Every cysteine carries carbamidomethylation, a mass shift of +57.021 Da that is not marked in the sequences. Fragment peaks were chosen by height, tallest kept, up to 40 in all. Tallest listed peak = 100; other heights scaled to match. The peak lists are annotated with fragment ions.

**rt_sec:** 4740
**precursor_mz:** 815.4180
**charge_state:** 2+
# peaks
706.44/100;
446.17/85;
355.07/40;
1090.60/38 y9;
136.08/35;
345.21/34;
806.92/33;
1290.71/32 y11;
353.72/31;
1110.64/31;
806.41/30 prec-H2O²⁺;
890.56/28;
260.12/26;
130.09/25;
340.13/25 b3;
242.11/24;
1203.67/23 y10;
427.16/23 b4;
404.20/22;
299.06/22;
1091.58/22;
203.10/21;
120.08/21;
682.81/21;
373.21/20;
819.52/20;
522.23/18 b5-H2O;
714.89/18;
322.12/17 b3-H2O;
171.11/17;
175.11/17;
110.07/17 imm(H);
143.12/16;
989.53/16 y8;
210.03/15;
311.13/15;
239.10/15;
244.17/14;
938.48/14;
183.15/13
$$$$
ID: DSHSLTTNIMEILR
Est. probability: 90%
PTMs: none; Error: +1.4 ppm; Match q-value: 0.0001; From protein: Fibrinogen alpha chain (FGA, P02671); Order taken from the database: D1-H3, T7-R14

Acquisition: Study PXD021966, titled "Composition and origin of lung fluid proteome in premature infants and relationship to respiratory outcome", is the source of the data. The origin of the sample is Homo sapiens. Experimental condition: material: tracheal aspirate; clinical group: intubated premature infant with lung injury. Protein digestion was performed with trypsin. Peptides were fragmented with HCD and the spectra were recorded on Q Exactive.